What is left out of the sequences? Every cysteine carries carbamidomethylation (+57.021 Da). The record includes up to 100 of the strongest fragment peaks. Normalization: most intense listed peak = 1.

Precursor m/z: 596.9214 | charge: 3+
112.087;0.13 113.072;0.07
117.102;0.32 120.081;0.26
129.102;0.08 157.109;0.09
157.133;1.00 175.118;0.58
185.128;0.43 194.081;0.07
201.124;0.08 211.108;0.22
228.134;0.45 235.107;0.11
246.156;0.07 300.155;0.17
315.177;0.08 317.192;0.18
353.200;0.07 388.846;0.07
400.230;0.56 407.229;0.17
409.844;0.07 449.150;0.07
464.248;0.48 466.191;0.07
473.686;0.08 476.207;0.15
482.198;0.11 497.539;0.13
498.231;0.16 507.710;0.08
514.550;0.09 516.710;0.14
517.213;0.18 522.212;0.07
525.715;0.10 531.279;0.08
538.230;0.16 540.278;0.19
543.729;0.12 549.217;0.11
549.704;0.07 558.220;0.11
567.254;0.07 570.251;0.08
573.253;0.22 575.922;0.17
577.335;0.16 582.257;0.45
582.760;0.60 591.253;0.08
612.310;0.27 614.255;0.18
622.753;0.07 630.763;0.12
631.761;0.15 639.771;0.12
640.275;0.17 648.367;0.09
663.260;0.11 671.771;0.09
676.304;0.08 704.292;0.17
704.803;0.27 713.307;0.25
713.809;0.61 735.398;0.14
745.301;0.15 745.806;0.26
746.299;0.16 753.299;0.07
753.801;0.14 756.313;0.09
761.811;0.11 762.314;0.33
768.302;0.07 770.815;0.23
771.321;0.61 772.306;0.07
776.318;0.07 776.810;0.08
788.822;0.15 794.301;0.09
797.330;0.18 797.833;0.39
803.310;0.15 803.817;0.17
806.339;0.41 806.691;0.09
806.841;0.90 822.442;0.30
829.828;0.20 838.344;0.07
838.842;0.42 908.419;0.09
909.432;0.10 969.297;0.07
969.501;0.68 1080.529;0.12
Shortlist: {"IADFDLSNQAPDM(+15.99)AAR plus a calcium ion in place of two protons (+37.947 Da), site not determined": "tentative, 50%"}
Observed mass: 1787.742 Da
Peak labels:
imm R-17 112.087
imm F 120.081
y(1)-18 157.109
a(2) 157.133
y(1) 175.118
b(2) 185.128
y(2) 246.156
b(3) 300.155
y(3) 317.192
y(4)-64 400.230
y(11)-64^2 582.257
y(11)-64^2 M+1 582.760
precursor-17^3 591.253
y(11)^2 614.255
y(12)-64^2 639.771
y(12)-64^2 M+1 640.275
y(12)-17^2 663.260
y(12)^2 671.771
y(13)-64^2 713.307
y(13)^2 745.301
y(13)^2 M+1 745.806
y(14)-17^2 794.301
y(15)-64^2 806.339
y(15)-17^2 829.828
y(15)^2 838.344

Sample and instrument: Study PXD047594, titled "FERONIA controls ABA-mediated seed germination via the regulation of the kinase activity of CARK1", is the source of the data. In terms of species, the sample is from Arabidopsis thaliana. Enzyme used for proteolysis: trypsin. The spectra come from Q Exactive HF, and fragmentation was by HCD.